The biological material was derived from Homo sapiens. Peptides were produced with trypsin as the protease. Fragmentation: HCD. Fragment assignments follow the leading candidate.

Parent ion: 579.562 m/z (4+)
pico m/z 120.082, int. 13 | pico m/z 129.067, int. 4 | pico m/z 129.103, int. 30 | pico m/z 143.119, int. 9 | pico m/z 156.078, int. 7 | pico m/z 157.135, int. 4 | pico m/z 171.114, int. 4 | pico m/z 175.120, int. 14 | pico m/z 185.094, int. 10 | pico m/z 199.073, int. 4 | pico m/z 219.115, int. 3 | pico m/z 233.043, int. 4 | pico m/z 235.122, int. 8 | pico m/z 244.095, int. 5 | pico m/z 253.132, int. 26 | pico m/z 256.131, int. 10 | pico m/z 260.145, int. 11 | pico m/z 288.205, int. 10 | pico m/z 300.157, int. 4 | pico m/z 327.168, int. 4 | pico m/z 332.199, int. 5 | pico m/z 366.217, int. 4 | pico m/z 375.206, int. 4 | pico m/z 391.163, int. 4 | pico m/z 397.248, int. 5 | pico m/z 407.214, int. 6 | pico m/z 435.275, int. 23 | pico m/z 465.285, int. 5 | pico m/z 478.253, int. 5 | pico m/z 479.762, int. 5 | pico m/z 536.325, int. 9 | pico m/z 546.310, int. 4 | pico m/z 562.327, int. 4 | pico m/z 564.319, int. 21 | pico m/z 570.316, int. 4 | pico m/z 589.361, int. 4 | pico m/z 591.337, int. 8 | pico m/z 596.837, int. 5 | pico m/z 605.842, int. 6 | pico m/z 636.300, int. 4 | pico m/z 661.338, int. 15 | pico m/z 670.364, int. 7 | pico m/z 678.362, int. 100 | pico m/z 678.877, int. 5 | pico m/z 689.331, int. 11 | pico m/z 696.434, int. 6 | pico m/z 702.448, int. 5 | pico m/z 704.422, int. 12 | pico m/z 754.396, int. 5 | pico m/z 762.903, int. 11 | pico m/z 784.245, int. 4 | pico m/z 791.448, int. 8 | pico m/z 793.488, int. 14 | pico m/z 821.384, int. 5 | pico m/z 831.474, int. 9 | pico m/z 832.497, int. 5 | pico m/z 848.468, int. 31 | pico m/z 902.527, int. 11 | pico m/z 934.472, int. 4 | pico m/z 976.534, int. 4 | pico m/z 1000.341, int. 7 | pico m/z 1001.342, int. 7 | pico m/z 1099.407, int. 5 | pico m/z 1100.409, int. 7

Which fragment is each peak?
{"y1+ +R": 175.120, "y2+ +L": 288.205, "y3+ +F": 435.275, "y4+ +E": 564.319, "y5+ +N": 678.362, "y6+ +I": 791.448, "y7+ +G": 848.468, "y8+ +Q": 976.534, "b2+ +MK": 260.145, "b3+ +F": 407.214, "b4+ +A": 478.253, "b5+ +L": 591.337, "b6+ +L": 704.422, "b10++": 562.327, "b11++ +S": 605.842, "b12++ +E": 670.364, "b14++ +QG": 762.903, "y4-H2O+": 546.310, "y5-NH3+": 661.338, "y8-H2O++": 479.762, "b11-H2O++": 596.837, "b14-NH3++": 754.396, "internal GI-CO": 143.119, "internal GI": 171.114, "internal FA": 219.115, "internal NE": 244.095, "internal FAL": 332.199, "internal NEF": 391.163, "imm F": 120.082}

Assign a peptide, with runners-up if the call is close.
MKFALLKGSFSEQGINEFLR
Posterior probability: 0.98

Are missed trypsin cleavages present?
2, located after K2 and K7.

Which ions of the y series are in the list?
y1, y2, y3, y4, y5, y6, y7 and y8.

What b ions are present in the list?
b2, b3, b4, b5, b6, b10, b11, b12 and b14.